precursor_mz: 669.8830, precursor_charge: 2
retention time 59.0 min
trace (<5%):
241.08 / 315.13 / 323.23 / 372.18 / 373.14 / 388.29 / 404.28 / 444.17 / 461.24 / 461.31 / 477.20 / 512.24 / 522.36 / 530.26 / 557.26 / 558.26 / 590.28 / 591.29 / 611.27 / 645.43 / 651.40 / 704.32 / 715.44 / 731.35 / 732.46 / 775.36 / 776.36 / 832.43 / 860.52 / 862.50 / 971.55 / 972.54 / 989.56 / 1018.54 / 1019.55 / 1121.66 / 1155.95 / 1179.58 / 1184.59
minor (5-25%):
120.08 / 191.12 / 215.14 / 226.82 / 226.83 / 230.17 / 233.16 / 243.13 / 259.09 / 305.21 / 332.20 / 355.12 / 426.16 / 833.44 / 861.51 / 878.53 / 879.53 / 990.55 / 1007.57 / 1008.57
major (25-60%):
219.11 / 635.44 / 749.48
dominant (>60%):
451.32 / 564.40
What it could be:
* AFIEENALK[TMTpro] (99%)
Mods: a TMTpro tag on K9 | Monoisotopic mass: 1337.7516 Da | Precursor error: -0.1 ppm | Matched intensity: 75% | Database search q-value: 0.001 | Observed mass: 1337.751 Da | Order not shown by the fragments: A1-F2
Peaks accounted for: Imm-F = 120.08 | a2 = 191.12 | int IE-CO = 215.14 | b2 = 219.11 | int EE-H2O = 241.08 | int IE = 243.13 | int EE = 259.09 | cleaved tag = 305.21 | int ENA = 315.13 | b3 = 332.20 | int EEN-H2O = 355.12 | int IEE = 372.18 | int EEN = 373.14 | int EENA = 444.17 | y1 = 451.32 | b4 = 461.24 | y2 = 564.40 | b5 = 590.28 | y3 = 635.44 | b6 = 704.32 | y4-NH3 = 732.46 | y4 = 749.48 | b7 = 775.36 | y5-H2O = 860.52 | y5 = 878.53 | y6-H2O = 989.56 | y6-NH3 = 990.55 | y6 = 1007.57

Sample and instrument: Digested with trypsin. The data come from Orbitrap Fusion Lumos.